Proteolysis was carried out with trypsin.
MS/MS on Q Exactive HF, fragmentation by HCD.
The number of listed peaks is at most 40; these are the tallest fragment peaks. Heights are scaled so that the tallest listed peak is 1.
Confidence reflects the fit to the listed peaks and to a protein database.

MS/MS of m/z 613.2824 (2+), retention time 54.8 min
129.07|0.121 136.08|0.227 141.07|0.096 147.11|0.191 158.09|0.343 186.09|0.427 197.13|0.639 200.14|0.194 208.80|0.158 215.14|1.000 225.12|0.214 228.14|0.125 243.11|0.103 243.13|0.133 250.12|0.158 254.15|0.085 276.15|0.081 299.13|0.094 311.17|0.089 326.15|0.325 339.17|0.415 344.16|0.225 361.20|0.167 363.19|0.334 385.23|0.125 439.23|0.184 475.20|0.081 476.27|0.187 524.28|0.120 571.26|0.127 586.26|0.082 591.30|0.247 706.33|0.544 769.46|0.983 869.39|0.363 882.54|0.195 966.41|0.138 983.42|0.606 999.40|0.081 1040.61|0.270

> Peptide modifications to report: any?
The answer is no.

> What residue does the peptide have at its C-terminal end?
The residue is lysine (K).

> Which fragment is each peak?
y(1)+ +K at 147.11; y(2)+ +E at 276.15; y(3)+ +S at 363.19; y(4)+ +L at 476.27; y(5)+ +D at 591.30; y(6)+ +D at 706.33; y(7)+ +Y at 869.39; b(2)+ +EI at 243.13; y(8)-NH3+ at 966.41; b(2)-H2O+ at 225.12; b(3)-H2O+ at 339.17; a(2)+ at 215.14; IN-CO internal at 200.14; IN internal at 228.14; imm. Y at 136.08

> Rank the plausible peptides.
EINYDDLSEK
Match probability: 99%
Runners-up: none in contention
Probably mixed in: NAGTLPVNAAAVK/2 at m/z 613.35, with b(2)+ at 186.09; b(3)+ at 243.11; b(4)+ at 344.16; y(8)+ at 769.46; y(9)+ at 882.54; y(11)+ at 1040.61